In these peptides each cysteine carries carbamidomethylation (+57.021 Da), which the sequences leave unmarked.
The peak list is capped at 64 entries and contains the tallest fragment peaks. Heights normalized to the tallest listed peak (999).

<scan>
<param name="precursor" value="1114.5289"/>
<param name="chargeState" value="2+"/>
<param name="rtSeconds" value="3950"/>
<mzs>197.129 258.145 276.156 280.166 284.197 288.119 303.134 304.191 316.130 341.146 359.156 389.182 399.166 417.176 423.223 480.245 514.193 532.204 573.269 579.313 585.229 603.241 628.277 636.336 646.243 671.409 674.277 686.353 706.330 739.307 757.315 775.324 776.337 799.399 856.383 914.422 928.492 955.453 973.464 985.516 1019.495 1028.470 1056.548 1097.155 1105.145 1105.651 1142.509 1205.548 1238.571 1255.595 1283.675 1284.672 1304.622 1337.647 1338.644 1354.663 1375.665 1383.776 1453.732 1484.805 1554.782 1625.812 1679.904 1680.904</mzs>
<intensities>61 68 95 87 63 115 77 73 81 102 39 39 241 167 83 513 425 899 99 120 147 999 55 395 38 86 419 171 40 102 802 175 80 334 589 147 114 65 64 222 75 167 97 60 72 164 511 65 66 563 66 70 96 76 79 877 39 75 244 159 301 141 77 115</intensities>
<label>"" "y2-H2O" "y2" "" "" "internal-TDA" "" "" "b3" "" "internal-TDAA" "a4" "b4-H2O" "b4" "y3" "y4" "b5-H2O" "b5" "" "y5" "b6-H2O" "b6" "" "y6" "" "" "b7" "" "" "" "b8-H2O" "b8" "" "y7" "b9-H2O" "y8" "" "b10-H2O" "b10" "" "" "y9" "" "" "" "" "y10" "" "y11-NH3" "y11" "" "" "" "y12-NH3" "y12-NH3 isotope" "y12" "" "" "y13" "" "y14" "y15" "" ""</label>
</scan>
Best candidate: [Gln->pyro-Glu]-QGFTDAATVVINNDYGVGFEK
Chance of being right: 99%
Modifications: cyclisation to pyroglutamate on the N-terminus; Precursor error: -0.0 ppm; Share of listed intensity explained: 79%; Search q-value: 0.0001; Measured neutral mass: 2227.043 Da

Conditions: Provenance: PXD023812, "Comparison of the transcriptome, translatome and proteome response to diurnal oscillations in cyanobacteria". Derived from Synechocystis sp. PCC 6803 substr. GT-I. Bead-beating lysis in 8 M urea/TEAB, DTT/CAA reduction-alkylation, Lys-C then trypsin digestion, C18 Sep-Pak cleanup; nanoLC on 50 cm C18 column, 90 min gradient, Q Exactive HF data-dependent Top 8 acquisition. The sample: strain: PCC 6803 substrain GT-I; material: cells; medium: BG-11; setting: turbidostat photobioreactor, artificial day-night light regime, 7% CO2. The digest was prepared with trypsin. Acquisition details: instrument Q Exactive HF, fragmentation HCD.